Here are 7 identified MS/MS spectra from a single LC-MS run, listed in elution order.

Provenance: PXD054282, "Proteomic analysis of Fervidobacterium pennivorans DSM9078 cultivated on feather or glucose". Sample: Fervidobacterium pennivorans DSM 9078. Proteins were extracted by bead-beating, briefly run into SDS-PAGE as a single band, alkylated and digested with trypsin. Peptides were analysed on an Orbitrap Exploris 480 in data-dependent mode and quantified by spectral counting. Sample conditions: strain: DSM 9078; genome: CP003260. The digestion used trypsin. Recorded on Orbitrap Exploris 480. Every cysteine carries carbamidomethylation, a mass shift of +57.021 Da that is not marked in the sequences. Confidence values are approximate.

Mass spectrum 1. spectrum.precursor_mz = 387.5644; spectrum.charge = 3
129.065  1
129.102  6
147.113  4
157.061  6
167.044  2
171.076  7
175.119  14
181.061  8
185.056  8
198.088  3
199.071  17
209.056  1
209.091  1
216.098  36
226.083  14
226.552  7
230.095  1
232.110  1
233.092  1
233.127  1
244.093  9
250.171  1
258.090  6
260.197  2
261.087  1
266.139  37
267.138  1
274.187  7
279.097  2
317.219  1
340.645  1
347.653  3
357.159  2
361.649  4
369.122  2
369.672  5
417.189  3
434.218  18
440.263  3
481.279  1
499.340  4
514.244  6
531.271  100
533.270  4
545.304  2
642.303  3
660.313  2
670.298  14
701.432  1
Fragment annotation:
175.119: y1
499.340: y4
701.432: y6
250.171: y4++
481.279: y8++
Call: KAPYTTPVKR, probable
Modifications: none
Monoisotopic mass: 1159.6713 Da
Backbone bonds with an ion: 4 of 9
Source protein: Probable glycine dehydrogenase (decarboxylating) subunit 2 (gcvPB, H9UCE6)

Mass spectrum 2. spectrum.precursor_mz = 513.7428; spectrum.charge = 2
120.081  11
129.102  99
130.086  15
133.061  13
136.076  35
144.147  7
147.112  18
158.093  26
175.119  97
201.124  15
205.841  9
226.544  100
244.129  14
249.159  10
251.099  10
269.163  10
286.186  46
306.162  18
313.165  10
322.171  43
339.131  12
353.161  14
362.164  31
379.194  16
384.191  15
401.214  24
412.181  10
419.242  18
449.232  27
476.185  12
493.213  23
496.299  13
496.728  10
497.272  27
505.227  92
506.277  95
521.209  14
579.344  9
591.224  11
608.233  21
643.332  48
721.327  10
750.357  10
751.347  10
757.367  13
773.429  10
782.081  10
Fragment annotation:
175.119: y1
506.277: y4
505.227: precursor-NH3++
643.332: y5
322.171: y5++
158.093: y1-NH3
493.213: a5
608.233: b6
306.162: y2
419.242: y3
379.194: y6++
201.124: internal SL
521.209: b5
757.367: y6
591.224: b6-NH3
721.327: b7
313.165: y5-H2O++
Call: [-17.0265]-QSANHSLMR, secure
Modifications: cyclisation to pyroglutamate on the N-terminus
Monoisotopic mass: 1025.4713 Da
Backbone bonds with an ion: 6 of 8
Source protein: Beta-galactosidase (Ferpe_0848, H9UBS1)

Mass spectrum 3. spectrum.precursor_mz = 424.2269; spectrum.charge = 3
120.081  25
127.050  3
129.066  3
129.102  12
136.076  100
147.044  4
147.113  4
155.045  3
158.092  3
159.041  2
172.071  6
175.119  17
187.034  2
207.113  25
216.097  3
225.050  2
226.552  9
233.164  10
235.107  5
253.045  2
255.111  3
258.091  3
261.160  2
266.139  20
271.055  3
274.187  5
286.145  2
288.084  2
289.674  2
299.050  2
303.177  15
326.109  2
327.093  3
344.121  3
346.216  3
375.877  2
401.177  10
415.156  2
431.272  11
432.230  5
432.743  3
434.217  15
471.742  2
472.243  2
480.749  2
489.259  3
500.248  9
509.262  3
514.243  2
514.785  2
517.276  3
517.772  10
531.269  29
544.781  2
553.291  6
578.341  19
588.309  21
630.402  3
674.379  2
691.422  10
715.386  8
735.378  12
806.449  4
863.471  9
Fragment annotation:
129.102: y1-H2O
401.177: b3
500.248: b4
147.113: y1
489.259: b9-H2O++
674.379: y6
Call: REDVPADVIEK, probable
Modifications: none
Monoisotopic mass: 1269.6565 Da
Backbone bonds with an ion: 4 of 10
Source protein: Elongation factor Ts (tsf, H9UB54)
Likely interfering peptide: YAGNGDIFKGAR [z=3] - y1 175.119, b2 235.107, y3 303.177, y4 431.272, y5 578.341, y6 691.422, y7 806.449, y8 863.471

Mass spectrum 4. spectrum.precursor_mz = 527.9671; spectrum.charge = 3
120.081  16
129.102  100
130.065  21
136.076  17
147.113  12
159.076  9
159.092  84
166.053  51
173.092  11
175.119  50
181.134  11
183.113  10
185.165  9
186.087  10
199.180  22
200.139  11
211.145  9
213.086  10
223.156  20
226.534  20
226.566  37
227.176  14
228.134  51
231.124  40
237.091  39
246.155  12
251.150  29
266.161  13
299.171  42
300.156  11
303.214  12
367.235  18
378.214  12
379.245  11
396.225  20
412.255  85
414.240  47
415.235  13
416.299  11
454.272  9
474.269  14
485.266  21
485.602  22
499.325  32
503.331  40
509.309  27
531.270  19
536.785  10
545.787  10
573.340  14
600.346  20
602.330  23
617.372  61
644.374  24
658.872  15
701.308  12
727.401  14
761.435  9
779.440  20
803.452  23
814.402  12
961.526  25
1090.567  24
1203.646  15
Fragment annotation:
159.092: immonium W
617.372: y5
175.119: y1
503.331: y4
961.526: y8
1090.567: y9
803.452: y6
602.330: y10++
485.602: y12+++ isotope
485.266: y12+++
600.346: y5-NH3
779.440: b7
658.872: y11++
1203.646: y10
727.401: y12++
266.161: b2
303.214: y2
379.245: b3
300.156: internal LEG
200.139: y3-NH3++
416.299: y3
536.785: y9-H2O++
545.787: y9++
761.435: b7-H2O
Call: KHLLEGTWNSLKR, secure
Modifications: none
Monoisotopic mass: 1580.8787 Da
Backbone bonds with an ion: 11 of 12
Source protein: Oxidoreductase, aryl-alcohol dehydrogenase like protein (Ferpe_1012, H9UC78)

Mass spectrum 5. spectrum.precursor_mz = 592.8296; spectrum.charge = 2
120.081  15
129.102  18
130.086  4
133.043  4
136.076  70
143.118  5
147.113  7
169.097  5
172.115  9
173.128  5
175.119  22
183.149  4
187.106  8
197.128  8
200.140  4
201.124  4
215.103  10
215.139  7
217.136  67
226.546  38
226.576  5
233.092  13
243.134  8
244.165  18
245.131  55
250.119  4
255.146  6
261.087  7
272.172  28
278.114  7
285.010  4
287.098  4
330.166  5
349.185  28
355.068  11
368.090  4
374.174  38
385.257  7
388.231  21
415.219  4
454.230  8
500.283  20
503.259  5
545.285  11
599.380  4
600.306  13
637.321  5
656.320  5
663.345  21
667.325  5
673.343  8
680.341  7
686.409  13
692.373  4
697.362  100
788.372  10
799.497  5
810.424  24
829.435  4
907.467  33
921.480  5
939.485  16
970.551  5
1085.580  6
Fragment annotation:
244.165: y2
129.102: y1-H2O
686.409: y6
215.103: b2
187.106: a2
147.113: y1
1085.580: y10
799.497: y7
970.551: y9
130.086: y1-NH3
599.380: y5
Call: VDGNISLELPK, probable
Modifications: none
Monoisotopic mass: 1183.6449 Da
Backbone bonds with an ion: 7 of 10
Source protein: DUF5723 domain-containing protein (Ferpe_1911, H9UEL7)

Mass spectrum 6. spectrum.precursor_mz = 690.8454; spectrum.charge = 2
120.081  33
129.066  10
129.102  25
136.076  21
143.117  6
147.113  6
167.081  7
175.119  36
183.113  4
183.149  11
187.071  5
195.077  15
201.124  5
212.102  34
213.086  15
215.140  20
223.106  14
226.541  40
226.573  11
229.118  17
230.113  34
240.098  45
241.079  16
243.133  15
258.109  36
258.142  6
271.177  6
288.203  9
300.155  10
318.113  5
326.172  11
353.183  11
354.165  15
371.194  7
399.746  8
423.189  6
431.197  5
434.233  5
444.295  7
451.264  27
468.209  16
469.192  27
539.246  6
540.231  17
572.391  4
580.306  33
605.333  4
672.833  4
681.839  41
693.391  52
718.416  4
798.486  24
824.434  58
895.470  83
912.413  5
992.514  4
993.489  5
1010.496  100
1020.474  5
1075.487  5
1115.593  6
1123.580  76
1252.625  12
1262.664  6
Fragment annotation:
1010.496: y8
895.470: y7
1123.580: y9
824.434: y6
693.391: y5
240.098: b2-H2O
681.839: precursor-H2O++
175.119: y1
258.109: b2
230.113: a2
580.306: y4
469.192: b4-NH3
451.264: y3
136.076: immonium Y
215.140: internal EI-CO
229.118: internal ID
540.231: b5-NH3
241.079: b2-NH3
468.209: b4-H2O
243.133: internal EI
354.165: b3-NH3
1252.625: y10
353.183: b3-H2O
300.155: internal IDA
288.203: y2
371.194: b3
539.246: b5-H2O
271.177: y2-NH3
201.124: internal ID-CO
912.413: b8-H2O
318.113: internal DAM
187.071: internal DA
431.197: internal IDAM
Call: QEIDAMIEYIR, secure
Modifications: none
Monoisotopic mass: 1379.6755 Da
Backbone bonds with an ion: 10 of 10
Source protein: L-lysine 2,3-aminomutase (Ferpe_0541, H9UAY6)

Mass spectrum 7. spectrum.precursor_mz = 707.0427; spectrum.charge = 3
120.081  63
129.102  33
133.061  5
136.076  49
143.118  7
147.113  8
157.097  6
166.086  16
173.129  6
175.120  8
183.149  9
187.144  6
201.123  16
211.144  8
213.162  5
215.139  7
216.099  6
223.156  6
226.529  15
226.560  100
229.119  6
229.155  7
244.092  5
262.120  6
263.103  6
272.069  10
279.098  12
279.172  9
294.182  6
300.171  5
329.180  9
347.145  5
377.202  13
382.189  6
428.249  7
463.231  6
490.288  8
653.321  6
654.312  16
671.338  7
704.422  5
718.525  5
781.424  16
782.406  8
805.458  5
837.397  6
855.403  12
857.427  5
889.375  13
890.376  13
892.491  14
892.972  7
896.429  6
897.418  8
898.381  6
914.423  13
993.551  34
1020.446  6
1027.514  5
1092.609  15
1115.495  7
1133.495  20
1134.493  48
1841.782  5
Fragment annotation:
993.551: y9
129.102: y1-H2O
654.312: b6-NH3
1092.609: y10
892.491: y8
914.423: b8
377.202: y3
329.180: b3
147.113: y1
490.288: y4
428.249: internal NIVT
671.338: b6
216.099: b2
653.321: b6-H2O
704.422: y6
1027.514: b9
805.458: y7
Call: QSLENVENIVTSTTLITEK, secure
Modifications: none
Monoisotopic mass: 2118.1056 Da
Backbone bonds with an ion: 12 of 18
Source protein: Methyl-accepting transducer domain-containing protein (Ferpe_1331, H9UD15)